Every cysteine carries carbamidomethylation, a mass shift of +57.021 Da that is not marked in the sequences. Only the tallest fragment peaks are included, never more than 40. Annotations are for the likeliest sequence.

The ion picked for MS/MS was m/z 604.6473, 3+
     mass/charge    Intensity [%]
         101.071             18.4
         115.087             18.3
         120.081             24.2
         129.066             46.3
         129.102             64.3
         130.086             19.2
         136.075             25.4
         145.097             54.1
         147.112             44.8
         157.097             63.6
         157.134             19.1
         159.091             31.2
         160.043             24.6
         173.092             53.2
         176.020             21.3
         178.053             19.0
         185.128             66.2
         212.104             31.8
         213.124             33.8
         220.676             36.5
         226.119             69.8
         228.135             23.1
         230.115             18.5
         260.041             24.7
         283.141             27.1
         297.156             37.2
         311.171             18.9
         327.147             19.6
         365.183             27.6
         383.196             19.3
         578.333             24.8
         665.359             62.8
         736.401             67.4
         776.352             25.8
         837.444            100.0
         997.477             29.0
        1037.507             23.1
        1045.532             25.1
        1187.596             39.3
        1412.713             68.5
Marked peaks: y1 +K 147.112, y6 776.352, y9 +GVI 1045.532, y11 +AA 1187.596, y13 +PQ 1412.713, b2 +VG 157.097, b3 +A 228.135, y1-17 130.086, b4-18 311.171, a2 129.102, GAT-18 internal 212.104, GAT internal 230.115, APQ internal 297.156, Q immonium 101.071, F immonium 120.081
Best match: VGATAPQAAGVIHTDFEK (90%)
Monoisotopic mass: 1810.9214 Da; Intensity explained: 36%; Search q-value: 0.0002

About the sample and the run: Protease used: trypsin. The data come from Orbitrap Fusion. Processing: isotope clusters collapsed and converted to charge 1; other peaks left as measured.